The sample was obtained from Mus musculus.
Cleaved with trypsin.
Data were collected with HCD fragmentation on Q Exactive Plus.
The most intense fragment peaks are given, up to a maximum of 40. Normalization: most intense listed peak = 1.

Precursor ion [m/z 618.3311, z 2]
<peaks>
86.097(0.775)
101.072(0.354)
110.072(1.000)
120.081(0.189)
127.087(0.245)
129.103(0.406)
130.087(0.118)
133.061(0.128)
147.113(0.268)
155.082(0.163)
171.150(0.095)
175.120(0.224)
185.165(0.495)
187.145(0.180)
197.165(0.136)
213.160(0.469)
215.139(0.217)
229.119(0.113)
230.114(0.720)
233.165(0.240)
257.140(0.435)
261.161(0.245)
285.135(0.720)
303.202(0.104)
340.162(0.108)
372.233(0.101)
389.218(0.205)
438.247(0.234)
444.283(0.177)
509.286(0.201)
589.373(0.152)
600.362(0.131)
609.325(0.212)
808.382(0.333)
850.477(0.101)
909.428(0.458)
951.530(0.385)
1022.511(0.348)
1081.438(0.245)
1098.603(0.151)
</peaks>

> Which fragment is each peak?
86.097 = imm L/I | 110.072 = imm H | 120.081 = imm F | 127.087 = PG-CO internal | 129.103 = y1-H2O | 130.087 = y1-NH3 | 147.113 = y1 | 155.082 = PG internal | 187.145 = TI-CO internal | 215.139 = TI internal | 229.119 = LD internal | 257.140 = a2 | 285.135 = b2 | 438.247 = y4 | 509.286 = y5 | 609.325 = precursor-H2O 2+ | 850.477 = y8 | 951.530 = y9 | 1098.603 = y10

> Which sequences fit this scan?
HFTILDAPGHK, 0.99

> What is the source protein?
Eukaryotic peptide chain release factor GTP-binding subunit ERF3B (Gspt2, Q149F3), residues 286 to 296; it is shared, with other genes numbering 1.

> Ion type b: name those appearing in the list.
b2.